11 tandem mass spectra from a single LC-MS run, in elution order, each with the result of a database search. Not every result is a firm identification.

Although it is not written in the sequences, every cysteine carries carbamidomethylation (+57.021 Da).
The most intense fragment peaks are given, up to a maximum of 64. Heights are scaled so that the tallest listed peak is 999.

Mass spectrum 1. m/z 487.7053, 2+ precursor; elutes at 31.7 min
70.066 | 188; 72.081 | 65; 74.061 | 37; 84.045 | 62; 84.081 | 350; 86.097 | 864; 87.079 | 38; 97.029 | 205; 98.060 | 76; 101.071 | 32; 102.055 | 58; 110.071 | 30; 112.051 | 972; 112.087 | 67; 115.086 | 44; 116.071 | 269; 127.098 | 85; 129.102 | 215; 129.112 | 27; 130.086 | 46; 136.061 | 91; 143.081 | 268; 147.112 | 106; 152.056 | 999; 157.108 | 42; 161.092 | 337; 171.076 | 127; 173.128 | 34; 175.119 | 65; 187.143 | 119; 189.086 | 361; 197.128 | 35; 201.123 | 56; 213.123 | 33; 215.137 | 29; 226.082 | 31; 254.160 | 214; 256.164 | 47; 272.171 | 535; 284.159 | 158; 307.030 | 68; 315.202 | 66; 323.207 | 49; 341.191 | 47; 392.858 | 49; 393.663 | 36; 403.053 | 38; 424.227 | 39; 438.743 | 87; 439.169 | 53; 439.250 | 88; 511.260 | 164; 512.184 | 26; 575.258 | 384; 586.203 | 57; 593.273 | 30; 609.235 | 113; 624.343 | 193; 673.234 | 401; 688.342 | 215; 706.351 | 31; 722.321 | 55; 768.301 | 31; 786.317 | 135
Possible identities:
  STLSM(ox)S(ph)PR (secure, 99%)
Mods: oxidation on M5 and phosphorylation on S6; Measured neutral mass: 973.396 Da
Labelled peaks:
  70.07 imm(P)
  74.06 imm(T)
  86.10 imm(L/I)
  112.09 imm(R-NH3)
  129.11 imm(R)
  157.11 y1-H2O
  161.09 a2
  171.08 b2-H2O
  173.13 internal LS-CO
  175.12 y1
  187.14 internal TL-CO
  189.09 b2
  197.13 internal TL-H2O
  201.12 internal LS
  215.14 internal TL
  254.16 y2-H2O
  272.17 y2
  284.16 b3-H2O
  341.19 y3-H3PO4
  393.66 y6++
  439.17 y3
  575.26 y5-H3PO4
  586.20 y4
  609.24 y5-CH4SO
  673.23 y5
  688.34 y6-H3PO4
  722.32 y6-CH4SO
  768.30 y6-H2O
  786.32 y6

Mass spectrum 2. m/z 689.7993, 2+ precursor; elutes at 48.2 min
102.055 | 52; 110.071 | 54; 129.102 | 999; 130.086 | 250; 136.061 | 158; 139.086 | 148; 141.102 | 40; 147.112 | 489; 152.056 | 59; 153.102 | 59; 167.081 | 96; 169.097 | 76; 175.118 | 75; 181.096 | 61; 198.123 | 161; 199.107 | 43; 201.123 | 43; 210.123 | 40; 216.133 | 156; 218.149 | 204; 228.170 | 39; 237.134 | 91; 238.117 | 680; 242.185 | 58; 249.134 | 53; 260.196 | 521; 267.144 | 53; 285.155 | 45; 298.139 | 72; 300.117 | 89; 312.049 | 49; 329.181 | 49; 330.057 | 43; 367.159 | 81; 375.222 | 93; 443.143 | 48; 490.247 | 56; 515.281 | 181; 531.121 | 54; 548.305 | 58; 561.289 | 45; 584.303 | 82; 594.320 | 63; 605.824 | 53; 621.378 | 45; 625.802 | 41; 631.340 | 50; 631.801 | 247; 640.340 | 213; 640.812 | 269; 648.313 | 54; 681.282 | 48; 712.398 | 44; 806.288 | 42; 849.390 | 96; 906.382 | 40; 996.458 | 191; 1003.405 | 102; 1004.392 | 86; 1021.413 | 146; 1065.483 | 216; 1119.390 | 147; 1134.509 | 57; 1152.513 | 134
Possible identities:
  KSS(ph)FSNSADDIK (secure, 98%)
Mods: phosphorylation on S3; Measured neutral mass: 1377.584 Da
Labelled peaks:
  129.10 y1-H2O
  130.09 y1-NH3
  147.11 y1
  198.12 b2-H2O
  199.11 b2-NH3
  216.13 b2
  242.19 y2-H2O
  260.20 y2
  285.16 b3-H3PO4
  375.22 y3
  490.25 y4
  561.29 y5
  640.81 precursor-H3PO4++
  648.31 y6
  681.28 precursor-NH3++
  849.39 y8
  906.38 b9-H3PO4
  996.46 y9
  1021.41 b10-H3PO4
  1065.48 y10-H3PO4
  1119.39 b10
  1134.51 b11-H3PO4
  1152.51 y11-H3PO4

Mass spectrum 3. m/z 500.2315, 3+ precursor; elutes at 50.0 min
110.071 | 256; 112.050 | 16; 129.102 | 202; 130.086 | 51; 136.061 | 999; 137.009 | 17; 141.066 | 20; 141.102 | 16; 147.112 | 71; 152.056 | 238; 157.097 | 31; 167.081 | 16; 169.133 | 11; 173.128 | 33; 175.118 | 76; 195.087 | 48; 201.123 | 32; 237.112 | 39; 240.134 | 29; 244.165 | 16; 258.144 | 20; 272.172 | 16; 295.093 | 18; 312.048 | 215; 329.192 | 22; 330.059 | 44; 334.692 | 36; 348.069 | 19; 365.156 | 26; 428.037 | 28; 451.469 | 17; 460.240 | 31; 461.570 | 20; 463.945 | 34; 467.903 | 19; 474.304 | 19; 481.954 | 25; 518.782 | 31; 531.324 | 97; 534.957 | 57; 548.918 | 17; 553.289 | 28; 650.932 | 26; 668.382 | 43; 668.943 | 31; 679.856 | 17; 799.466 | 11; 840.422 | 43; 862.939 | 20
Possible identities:
  HGTS(ph)PVGDHGSLVR (secure, 98%)
Mods: phosphorylation on S4; Measured neutral mass: 1497.673 Da
Labelled peaks:
  110.07 imm(H)
  175.12 y1
  195.09 b2
  240.13 internal GSL-H2O
  258.14 internal GSL
  334.69 y6++
  365.16 b4-H3PO4
  474.30 y4
  518.78 y10++
  531.32 y5
  553.29 y11-H3PO4++
  668.38 y6
  840.42 y8

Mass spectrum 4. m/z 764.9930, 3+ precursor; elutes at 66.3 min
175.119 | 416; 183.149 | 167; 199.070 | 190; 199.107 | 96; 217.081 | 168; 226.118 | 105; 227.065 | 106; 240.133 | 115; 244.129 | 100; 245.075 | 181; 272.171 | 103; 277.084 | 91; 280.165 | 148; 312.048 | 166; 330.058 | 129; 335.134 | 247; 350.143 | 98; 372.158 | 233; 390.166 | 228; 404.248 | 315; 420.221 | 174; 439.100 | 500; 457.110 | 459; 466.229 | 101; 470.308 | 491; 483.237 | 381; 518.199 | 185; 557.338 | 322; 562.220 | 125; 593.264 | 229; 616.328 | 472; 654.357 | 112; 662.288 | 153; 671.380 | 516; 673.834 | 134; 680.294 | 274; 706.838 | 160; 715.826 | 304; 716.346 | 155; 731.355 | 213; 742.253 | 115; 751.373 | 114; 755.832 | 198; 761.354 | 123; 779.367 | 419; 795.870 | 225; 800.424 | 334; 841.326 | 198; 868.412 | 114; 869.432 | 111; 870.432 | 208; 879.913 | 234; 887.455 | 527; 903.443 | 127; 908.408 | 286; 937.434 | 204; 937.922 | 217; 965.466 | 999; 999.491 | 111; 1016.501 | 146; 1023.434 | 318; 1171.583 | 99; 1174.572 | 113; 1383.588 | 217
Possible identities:
  RASYDSVEDS(ph)SESENSPVVR (favoured, 65%)
  RASYDSVEDSS(ph)ESENSPVVR (outside chance, 35%)
Measured neutral mass: 2291.957 Da
Labelled peaks for the first candidate:
  175.12 y1
  470.31 y4
  557.34 y5
  593.26 b5
  654.36 y6-NH3
  662.29 b6-H2O
  671.38 y6
  680.29 b6
  751.37 a7
  761.35 b7-H2O
  779.37 b7
  800.42 y7
  870.43 y8-NH3
  887.46 y8
  908.41 b8
  1016.50 y9
  1023.43 b9

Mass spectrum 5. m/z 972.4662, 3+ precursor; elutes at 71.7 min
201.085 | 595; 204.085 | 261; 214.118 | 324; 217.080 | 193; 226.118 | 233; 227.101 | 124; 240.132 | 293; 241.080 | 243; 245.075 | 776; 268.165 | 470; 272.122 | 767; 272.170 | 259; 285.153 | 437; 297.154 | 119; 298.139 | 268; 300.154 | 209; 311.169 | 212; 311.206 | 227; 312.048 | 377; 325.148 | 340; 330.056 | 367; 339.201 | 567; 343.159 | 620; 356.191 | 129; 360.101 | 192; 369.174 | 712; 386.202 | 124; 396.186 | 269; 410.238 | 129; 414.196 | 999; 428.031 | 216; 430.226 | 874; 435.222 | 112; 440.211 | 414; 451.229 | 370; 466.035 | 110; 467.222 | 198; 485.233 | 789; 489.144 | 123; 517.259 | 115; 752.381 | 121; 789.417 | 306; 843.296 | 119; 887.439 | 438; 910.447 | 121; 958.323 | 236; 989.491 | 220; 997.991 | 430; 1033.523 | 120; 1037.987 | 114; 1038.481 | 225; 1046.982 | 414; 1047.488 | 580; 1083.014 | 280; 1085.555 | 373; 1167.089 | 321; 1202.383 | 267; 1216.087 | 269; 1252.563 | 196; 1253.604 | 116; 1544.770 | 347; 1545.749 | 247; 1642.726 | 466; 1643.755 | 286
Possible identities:
  AEAAAAPAVAPGPAQPGHVS(ph)PTPATTSPGEK (probable, 90%)
Mods: phosphorylation on S20; Measured neutral mass: 2914.377 Da
Labelled peaks:
  201.09 b2
  214.12 internal AAA
  226.12 internal QP
  240.13 internal AAP
  268.17 internal PAV
  272.12 b3
  285.15 internal AAAA
  297.15 internal PAQ
  311.17 internal AAAP
  325.15 b4-H2O
  339.20 internal APAV
  343.16 b4
  386.20 a5
  396.19 b5-H2O
  414.20 b5
  430.23 y4
  435.22 y9-H2O++
  451.23 internal PGPAQ
  467.22 b6-H2O
  485.23 b6
  517.26 y5
  752.38 b9
  887.44 y9
  997.99 y21-H3PO4++
  1033.52 y22-H3PO4++
  1037.99 y21-H2O++
  1038.48 y21-NH3++
  1046.98 y21++
  1047.49 y21++ M+1
  1085.56 y11
  1167.09 y25-H3PO4++
  1216.09 y25++
  1544.77 y16-H3PO4
  1642.73 y16

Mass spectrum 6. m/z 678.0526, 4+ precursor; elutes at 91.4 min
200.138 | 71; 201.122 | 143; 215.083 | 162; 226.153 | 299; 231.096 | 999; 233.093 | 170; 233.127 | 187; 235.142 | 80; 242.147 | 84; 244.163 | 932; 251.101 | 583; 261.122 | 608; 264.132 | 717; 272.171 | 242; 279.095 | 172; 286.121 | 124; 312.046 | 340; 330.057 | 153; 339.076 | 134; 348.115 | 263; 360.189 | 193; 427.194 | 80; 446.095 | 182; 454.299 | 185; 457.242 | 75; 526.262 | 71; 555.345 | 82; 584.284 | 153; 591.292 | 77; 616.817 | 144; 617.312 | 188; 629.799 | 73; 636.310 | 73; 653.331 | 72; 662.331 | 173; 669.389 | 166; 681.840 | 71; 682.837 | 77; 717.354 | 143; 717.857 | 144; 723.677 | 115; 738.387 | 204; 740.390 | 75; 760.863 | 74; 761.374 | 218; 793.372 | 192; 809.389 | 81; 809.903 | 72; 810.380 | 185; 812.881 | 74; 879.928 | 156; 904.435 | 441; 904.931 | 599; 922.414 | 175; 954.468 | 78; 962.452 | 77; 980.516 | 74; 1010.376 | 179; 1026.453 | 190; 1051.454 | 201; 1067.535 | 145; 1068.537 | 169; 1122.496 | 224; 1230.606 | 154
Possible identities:
  DYS(ph)PPYVPSHQQYSSSHNTPLPK (probable, 95%)
Mods: phosphorylation on S3; Measured neutral mass: 2708.181 Da
Labelled peaks:
  226.15 y2-H2O
  244.16 y2
  251.10 a2
  279.10 b2
  348.12 b3-H3PO4
  360.19 internal PYV
  446.10 b3
  454.30 y4
  457.24 internal PPYV
  555.35 y5
  636.31 y17+++
  669.39 y6
  904.44 y16++
  904.93 y16++ M+1
  980.52 y9
  1067.54 y10
  1068.54 y10 M+1
  1230.61 y11

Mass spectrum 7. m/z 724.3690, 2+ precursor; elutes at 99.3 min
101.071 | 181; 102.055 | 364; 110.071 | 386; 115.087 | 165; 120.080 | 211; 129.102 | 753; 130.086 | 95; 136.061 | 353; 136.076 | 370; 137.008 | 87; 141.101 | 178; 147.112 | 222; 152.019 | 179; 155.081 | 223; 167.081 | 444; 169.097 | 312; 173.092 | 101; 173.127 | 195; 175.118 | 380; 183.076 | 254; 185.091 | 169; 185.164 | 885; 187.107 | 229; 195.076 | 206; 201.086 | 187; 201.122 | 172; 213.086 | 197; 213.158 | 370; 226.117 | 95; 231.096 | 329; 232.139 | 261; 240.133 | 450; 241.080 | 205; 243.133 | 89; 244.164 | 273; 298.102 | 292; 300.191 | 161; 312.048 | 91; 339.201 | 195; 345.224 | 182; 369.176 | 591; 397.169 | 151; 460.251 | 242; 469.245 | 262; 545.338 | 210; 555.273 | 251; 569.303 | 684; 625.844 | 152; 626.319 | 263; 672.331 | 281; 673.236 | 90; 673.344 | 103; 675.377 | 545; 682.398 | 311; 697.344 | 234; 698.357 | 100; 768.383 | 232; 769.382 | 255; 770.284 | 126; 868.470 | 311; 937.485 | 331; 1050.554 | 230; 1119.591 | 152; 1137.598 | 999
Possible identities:
  VISLS(ph)GEHSIIGR (secure, 99%)
Mods: phosphorylation on S5; Measured neutral mass: 1446.723 Da
Labelled peaks:
  102.06 imm(E)
  110.07 imm(H)
  175.12 y1
  185.16 a2
  213.16 b2
  232.14 y2
  300.19 b3
  345.22 y3
  469.25 y9-H3PO4++
  545.34 y5
  569.30 y11-H3PO4++
  625.84 y12-H3PO4++
  675.38 precursor-H3PO4++
  682.40 y6
  868.47 y8
  937.49 y9-H3PO4
  1050.55 y10-H3PO4
  1137.60 y11-H3PO4

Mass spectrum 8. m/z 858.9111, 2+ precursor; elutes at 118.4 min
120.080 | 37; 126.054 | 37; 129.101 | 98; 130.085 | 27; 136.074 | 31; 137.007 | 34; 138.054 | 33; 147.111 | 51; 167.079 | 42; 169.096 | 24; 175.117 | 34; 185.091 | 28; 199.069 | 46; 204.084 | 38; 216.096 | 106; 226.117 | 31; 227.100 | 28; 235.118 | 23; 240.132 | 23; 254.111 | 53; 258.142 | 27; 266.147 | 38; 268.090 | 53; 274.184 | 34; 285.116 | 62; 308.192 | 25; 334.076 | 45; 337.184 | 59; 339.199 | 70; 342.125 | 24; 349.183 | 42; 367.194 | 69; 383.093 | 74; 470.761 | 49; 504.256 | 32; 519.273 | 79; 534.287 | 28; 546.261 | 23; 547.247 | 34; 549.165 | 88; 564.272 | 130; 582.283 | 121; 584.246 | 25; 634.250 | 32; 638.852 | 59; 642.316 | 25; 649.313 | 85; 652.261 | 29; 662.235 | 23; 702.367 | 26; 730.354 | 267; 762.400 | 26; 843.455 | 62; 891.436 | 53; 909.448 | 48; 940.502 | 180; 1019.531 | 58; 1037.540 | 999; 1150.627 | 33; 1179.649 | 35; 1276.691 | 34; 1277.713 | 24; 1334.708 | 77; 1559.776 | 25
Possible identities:
  SQS(ph)PSLPPLPEDLEK (secure, 99%)
Mods: phosphorylation on S3; Measured neutral mass: 1715.808 Da
Labelled peaks:
  129.10 y1-H2O
  130.09 y1-NH3
  147.11 y1
  167.08 internal PS-H2O
  185.09 internal PS
  199.07 b2-NH3
  216.10 b2
  227.10 internal PE
  258.14 y2-H2O
  285.12 b3-H3PO4
  308.19 internal LPP
  342.13 internal PED
  383.09 b3
  504.26 y4
  519.27 y9++
  534.29 internal PPLPE
  549.17 b5-H2O
  582.28 b6-H3PO4
  584.25 internal PEDLE
  649.31 internal PPLPED
  702.37 y13-H3PO4++
  730.35 y6
  1019.53 y9-H2O
  1037.54 y9
  1150.63 y10
  1334.71 y12

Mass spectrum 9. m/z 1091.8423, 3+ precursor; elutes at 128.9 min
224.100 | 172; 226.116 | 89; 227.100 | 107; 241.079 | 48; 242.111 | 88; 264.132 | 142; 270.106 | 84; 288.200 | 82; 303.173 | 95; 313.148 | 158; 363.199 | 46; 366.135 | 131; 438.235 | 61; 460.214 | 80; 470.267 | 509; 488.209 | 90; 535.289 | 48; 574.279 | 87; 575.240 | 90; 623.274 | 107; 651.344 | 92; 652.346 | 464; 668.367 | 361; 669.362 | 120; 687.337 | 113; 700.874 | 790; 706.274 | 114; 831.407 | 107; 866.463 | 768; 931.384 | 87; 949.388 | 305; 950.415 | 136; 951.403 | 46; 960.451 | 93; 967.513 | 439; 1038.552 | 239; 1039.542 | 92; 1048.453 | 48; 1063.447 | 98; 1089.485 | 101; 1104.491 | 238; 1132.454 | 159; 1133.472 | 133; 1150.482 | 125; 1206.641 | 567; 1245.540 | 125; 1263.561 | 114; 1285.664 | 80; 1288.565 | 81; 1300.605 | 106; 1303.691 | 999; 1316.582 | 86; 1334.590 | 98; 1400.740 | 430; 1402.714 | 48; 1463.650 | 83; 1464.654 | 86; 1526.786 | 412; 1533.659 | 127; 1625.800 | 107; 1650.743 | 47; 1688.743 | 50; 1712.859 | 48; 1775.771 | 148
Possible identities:
  SPGAFDMSGVGGSLAESVGS(ph)PPPAATPTPTPPTR (probable, 95%)
Mods: phosphorylation on S20; Measured neutral mass: 3272.505 Da
Labelled peaks:
  224.10 b3-H2O
  226.12 internal PGA
  242.11 b3
  313.15 b4
  363.20 internal PPPA
  460.21 b5
  470.27 y4
  488.21 internal PGAFD
  575.24 b6
  651.34 y6-NH3
  652.35 y13++
  668.37 y6
  700.87 y14++
  706.27 b7
  866.46 y8
  931.38 b10-H2O
  949.39 b10
  967.51 y9
  1038.55 y10
  1063.45 b12
  1132.45 b13-H2O
  1150.48 b13
  1206.64 y12
  1245.54 b14-H2O
  1263.56 b14
  1285.66 y13-H2O
  1303.69 y13
  1316.58 b15-H2O
  1334.59 b15
  1400.74 y14
  1463.65 b16
  1464.65 b16 M+1
  1526.79 y16-H3PO4
  1688.74 b19-H2O
  1712.86 y18-H3PO4
  1775.77 b20-H3PO4

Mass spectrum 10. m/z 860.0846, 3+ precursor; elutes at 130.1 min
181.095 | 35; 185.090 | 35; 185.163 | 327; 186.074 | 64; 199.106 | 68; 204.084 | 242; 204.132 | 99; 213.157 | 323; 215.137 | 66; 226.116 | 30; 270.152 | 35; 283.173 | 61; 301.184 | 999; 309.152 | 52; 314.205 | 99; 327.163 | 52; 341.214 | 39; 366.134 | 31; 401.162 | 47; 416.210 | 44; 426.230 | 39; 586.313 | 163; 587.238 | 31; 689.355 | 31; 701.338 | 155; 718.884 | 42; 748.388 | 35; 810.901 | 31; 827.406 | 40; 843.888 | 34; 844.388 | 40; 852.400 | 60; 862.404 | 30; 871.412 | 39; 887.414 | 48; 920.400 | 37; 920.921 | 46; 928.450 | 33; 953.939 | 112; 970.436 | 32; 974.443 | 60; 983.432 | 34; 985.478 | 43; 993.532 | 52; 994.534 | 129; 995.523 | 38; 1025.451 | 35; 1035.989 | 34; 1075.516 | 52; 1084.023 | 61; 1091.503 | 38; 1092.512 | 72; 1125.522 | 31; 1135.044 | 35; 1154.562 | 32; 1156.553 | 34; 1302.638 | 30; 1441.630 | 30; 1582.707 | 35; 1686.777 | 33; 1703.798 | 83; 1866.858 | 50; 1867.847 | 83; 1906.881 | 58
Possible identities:
  VLTPTQVMNRPSS(ph)ISWDGLDPGK (favoured, 65%)
  VLTPTQVMNRPS(ph)SISWDGLDPGK (outside chance, 30%)
Measured neutral mass: 2577.232 Da
Labelled peaks for the first candidate:
  181.10 internal TP-H2O
  185.09 internal PS
  185.16 a2
  199.11 internal TP
  204.13 y2
  213.16 b2
  215.14 internal LT
  283.17 y3-H2O
  301.18 y3
  309.15 internal PTQ-H2O
  314.21 b3
  327.16 internal PTQ
  401.16 internal DGLD
  416.21 y4
  426.23 internal PTQV
  586.31 y6
  701.34 y7
  871.41 y16-H3PO4++
  887.41 y8
  920.40 y16++
  974.44 y9
  1025.45 y18-NH3++
  1084.02 y20-H3PO4++
  1156.55 y11-H3PO4

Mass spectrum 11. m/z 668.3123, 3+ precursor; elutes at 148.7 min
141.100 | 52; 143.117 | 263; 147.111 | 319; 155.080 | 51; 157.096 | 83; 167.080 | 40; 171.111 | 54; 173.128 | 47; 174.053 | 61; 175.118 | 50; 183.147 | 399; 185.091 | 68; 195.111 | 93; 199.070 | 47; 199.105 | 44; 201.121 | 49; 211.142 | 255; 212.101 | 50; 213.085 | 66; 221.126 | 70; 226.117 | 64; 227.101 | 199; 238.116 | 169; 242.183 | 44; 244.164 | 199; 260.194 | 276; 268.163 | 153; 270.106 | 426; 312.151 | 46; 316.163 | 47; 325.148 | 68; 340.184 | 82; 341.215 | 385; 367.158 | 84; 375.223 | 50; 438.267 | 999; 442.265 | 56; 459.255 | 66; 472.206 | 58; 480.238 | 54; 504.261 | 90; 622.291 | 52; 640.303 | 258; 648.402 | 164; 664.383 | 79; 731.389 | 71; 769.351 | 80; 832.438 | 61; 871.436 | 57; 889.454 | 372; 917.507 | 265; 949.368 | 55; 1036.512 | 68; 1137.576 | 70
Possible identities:
  S(ph)PASPFAQTFGTNLEDIK (uncertain, 50%)
  SPAS(ph)PFAQTFGTNLEDIK (uncertain, 50%)
Measured neutral mass: 2001.915 Da
Labelled peaks for the first candidate:
  147.11 y1
  167.08 b2-H3PO4
  238.12 b3-H3PO4
  242.18 y2-H2O
  260.19 y2
  316.16 internal PFA
  325.15 b4-H3PO4
  375.22 y3
  504.26 y4
  640.30 b7-H3PO4
  731.39 y6
  832.44 y7
  871.44 y8-H2O
  889.45 y8
  949.37 b9-H2O
  1036.51 y9
  1137.58 y10

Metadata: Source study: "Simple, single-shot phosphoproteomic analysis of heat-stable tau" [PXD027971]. Species in the dataset: Macaca mulatta and Rattus norvegicus. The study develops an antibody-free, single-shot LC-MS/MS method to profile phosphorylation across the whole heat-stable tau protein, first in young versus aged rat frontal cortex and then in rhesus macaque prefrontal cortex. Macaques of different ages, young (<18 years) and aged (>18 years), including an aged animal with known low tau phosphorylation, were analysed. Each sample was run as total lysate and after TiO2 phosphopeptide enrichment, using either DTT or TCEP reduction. The proteins had been digested by trypsin. MS used: Q Exactive.